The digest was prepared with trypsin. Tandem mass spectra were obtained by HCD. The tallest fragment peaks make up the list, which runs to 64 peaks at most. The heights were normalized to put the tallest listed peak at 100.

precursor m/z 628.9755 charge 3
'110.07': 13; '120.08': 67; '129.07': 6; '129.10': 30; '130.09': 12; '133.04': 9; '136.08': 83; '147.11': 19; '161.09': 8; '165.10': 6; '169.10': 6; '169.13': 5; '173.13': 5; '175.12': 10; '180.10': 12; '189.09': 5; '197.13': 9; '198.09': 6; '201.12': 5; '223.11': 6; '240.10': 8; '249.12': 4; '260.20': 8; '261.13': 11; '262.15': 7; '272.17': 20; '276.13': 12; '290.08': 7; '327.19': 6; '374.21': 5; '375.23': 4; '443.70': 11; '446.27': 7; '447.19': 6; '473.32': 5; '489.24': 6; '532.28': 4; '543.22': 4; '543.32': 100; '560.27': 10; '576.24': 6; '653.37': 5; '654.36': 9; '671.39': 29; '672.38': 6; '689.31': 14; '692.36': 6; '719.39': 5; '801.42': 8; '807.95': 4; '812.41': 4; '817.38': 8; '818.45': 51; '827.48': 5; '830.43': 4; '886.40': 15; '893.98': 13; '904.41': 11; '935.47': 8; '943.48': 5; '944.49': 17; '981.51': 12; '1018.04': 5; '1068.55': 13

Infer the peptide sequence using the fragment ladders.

The neutral mass calculated from the precursor m/z 628.9755 and charge 3+ is 1883.905 Da.

Beginning at water plus a proton (19.018), read the y ions from the C-terminus:
y1 175.12: +156.10 = R
y2 262.15: +87.03 = S
y3 375.23: +113.08 = L/I
y4 446.27: +71.04 = A
y5 543.32: +97.05 = P
y6 671.39: +128.07 = Q
y7 818.45: +147.06 = F
y8 981.51: +163.06 = Y
y9 1068.55: +87.04 = S
Taking the last y ion from MH+ leaves 816.36 = a gap (residues unknown)

b ions read from the N-terminal end; the starting point is a proton (1.007):
b2 261.13: +260.12 = possibly L/I + M(+15.99), or P + Y (order not shown)
b3 374.21: +113.08 = L/I
b4 489.24: +115.03 = D
b5 560.27: +71.03 = A
b6 689.31: +129.04 = E
b7 817.38: +128.07 = Q
b8 904.41: +87.03 = S

These singly charged ions give only part of the sequence: <260.12>LDAEQSYFQPALSR. Mass does not tell L from I, so L stands for either.

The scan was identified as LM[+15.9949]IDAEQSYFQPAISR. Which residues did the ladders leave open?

260.12 = LM[+15.9949] (calculated 260.119)
Total: 1883.909 Da calculated, 1883.905 Da from the precursor.

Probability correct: 0.99
Fragment assignments: 120.08 immonium F; 136.08 immonium Y; 169.10 int. PA; 173.13 int. IS-CO; 175.12 y1; 197.13 b2-CH4SO; 201.12 int. IS; 261.13 b2; 262.15 y2; 272.17 y5++; 276.13 int. FQ; 327.19 y6-H2O++; 374.21 b3; 375.23 y3; 446.27 y4; 447.19 int. M[+15.9949]IDA; 489.24 b4; 532.28 a5; 543.32 y5; 560.27 b5; 653.37 y6-H2O; 654.36 y6-NH3; 671.39 y6; 689.31 b6; 801.42 y7-NH3; 817.38 b7; 818.45 y7; 886.40 b8-H2O; 904.41 b8; 981.51 y8; 1068.55 y9